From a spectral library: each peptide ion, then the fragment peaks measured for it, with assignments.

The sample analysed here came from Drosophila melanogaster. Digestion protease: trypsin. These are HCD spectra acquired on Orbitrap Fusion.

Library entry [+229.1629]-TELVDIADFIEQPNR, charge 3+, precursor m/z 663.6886
120.081 : 26 (F immonium)
158.092 : 2 (y1-NH3)
175.119 : 8 (y1)
201.123 : 7 (internal DI-CO)
212.103 : 4 (internal PN)
215.103 : 4 (internal VD)
215.139 : 1 (internal EL-CO)
229.118 : 4 (internal DI)
229.129 : 2
230.170 : 6 (intact tag)
233.165 : 4 (internal FI-CO)
235.108 : 5 (internal DF-CO)
240.098 : 2
241.155 : 2
243.134 : 2 (internal EL)
261.160 : 2 (internal FI)
263.103 : 3 (internal DF)
272.135 : 5 (y2-NH3)
286.140 : 2
289.162 : 1 (y2)
300.155 : 3 (internal DIA)
326.182 : 2
331.218 : 3 (b1)
334.140 : 2 (internal ADF)
336.710 : 2
352.161 : 3
354.239 : 2
369.188 : 15 (y3-NH3)
376.275 : 6
386.214 : 22 (y3)
394.223 : 2
415.182 : 2 (internal DIAD)
432.265 : 2 (a2)
450.765 : 1
460.260 : 20 (b2)
475.344 : 3
479.236 : 2
496.262 : 5 (y4-H2O)
497.247 : 5 (y4-NH3)
514.273 : 17 (y4)
545.350 : 4 (a3)
573.344 : 34 (b3)
604.387 : 3
625.305 : 4 (y5-H2O)
626.289 : 2 (y5-NH3)
631.861 : 3
643.316 : 35 (y5)
644.418 : 2 (a4)
672.413 : 18 (b4)
703.455 : 4
715.455 : 2
756.400 : 19 (y6)
786.438 : 2
787.440 : 100 (b5)
900.524 : 9 (b6)
903.469 : 13 (y7)
971.561 : 4 (b7)
974.572 : 1
1018.495 : 14 (y8)
1086.588 : 23 (b8)
1089.532 : 7 (y9)
1090.535 : 7 (y9 isotope)
1233.657 : 2 (b9)
1234.660 : 2 (b9 isotope)
Assignment confidence: firm

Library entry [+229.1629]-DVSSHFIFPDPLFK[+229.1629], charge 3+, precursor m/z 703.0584
120.081 : 33 (F immonium)
136.075 : 4
183.149 : 10 (internal PL-CO)
185.092 : 5 (internal PD-CO)
199.107 : 5
211.143 : 8 (internal PL)
213.086 : 11 (internal PD)
227.102 : 11
230.169 : 37 (intact tag)
233.164 : 6
248.180 : 4
273.212 : 7
301.206 : 14
343.253 : 4
345.196 : 6 (b1)
355.194 : 6
360.154 : 4 (internal FPD)
364.199 : 51
367.243 : 9 (y4++)
369.191 : 27 (b5-H2O++)
376.274 : 41 (y1)
378.197 : 91 (b5++)
414.290 : 13
430.285 : 5
437.733 : 16
444.264 : 5 (b2)
451.731 : 45 (b6++)
471.311 : 13
489.359 : 4
494.275 : 10
505.316 : 6
508.273 : 8 (b7++)
523.342 : 49 (y2)
531.296 : 13 (b3)
534.343 : 5
542.385 : 5
561.807 : 8
570.380 : 17
590.334 : 5 (a4)
600.317 : 22 (b4-H2O)
618.328 : 66 (b4)
636.427 : 12 (y3)
653.848 : 5
669.411 : 11
685.406 : 4
696.391 : 5
701.384 : 5
710.390 : 7
727.391 : 13 (a5)
733.479 : 100 (y4)
737.374 : 5 (b5-H2O)
745.910 : 17
755.386 : 42 (b5)
762.398 : 5
768.480 : 4
848.507 : 8 (y5)
874.460 : 5 (a6)
902.455 : 14 (b6)
945.558 : 26 (y6)
985.549 : 8
1015.537 : 4 (b7)
1092.624 : 6 (y7)
1093.629 : 7 (y7 isotope)
1122.607 : 6
Assignment confidence: firm